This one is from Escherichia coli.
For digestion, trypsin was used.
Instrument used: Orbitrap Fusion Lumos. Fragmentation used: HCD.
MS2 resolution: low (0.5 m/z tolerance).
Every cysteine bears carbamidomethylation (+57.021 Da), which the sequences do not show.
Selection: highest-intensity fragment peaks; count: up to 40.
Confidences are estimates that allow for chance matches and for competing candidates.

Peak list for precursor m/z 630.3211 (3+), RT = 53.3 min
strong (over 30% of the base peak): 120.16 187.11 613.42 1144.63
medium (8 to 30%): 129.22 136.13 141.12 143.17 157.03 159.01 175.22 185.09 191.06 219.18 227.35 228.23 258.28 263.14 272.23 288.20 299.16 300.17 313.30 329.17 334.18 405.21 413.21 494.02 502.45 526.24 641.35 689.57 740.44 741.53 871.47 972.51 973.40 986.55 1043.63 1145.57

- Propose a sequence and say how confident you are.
  - ADFALGGITATMVDLHEK [0.99]

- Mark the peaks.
  120.16 -> imm F; 129.22 -> y1-H2O; 187.11 -> b2; 258.28 -> y2-H2O; 288.20 -> b6++; 334.18 -> b3; 405.21 -> b4; 413.21 -> y3; 526.24 -> y4; 641.35 -> y5; 740.44 -> y6; 741.53 -> y6 M+1; 871.47 -> y7; 972.51 -> y8; 973.40 -> y8 M+1; 1043.63 -> y9; 1144.63 -> y10; 1145.57 -> y10 M+1

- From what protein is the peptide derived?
  Citrate lyase alpha chain (citF, P75726), residues 300 to 317.

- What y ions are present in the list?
  y3, y4, y5, y6, y7, y8, y9 and y10.